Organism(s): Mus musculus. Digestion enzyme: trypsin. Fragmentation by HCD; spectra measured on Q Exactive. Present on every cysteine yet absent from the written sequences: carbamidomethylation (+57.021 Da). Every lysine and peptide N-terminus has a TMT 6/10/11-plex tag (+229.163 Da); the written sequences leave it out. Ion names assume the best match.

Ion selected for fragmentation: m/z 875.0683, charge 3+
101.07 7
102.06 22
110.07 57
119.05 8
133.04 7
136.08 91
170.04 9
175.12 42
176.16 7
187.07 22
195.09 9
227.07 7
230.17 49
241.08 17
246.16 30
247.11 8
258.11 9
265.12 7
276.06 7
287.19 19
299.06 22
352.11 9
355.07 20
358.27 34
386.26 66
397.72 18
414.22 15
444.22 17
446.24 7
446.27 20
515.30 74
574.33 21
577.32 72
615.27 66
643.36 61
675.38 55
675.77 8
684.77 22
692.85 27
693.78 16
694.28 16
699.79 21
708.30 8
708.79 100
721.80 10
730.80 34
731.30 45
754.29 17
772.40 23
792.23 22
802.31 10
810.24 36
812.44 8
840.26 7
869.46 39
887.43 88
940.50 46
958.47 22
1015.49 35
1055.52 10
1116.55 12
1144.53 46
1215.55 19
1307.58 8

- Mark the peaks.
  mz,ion
175.12,y1 +R
246.16,y2 +A
446.27,y4 +SI
574.33,y5 +Q
675.38,y6 +T
812.44,y7 +H
869.46,y8 +G
940.50,y9 +A
1055.52,y10 +D
1215.55,y11 +C
287.19,b1 +G
386.26,b2 +V
515.30,b3 +E
643.36,b4 +Q
772.40,b5 +E
887.43,b6 +D
958.47,b7 +A
1015.49,b8 +G
1144.53,b9 +E
397.72,y7-H2O 2+
358.27,a2
187.07,internal DA
195.09,internal GH
247.11,internal YT-H2O
258.11,internal EQ
265.12,internal YT
276.06,internal CD
101.07,Q immonium
102.06,E immonium
110.07,H immonium
133.04,C(cam) immonium
136.08,Y immonium
230.17,intact tag

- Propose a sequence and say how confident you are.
  GVEQEDAGEYTCDAGHTQSIAR, 99%

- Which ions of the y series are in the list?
  y1, y2, y4, y5, y6, y7, y8, y9, y10 and y11.

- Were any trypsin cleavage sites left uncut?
  No missed sites.

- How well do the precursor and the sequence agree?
  That is an error of +0.4 ppm, since the calculated m/z is 875.0679.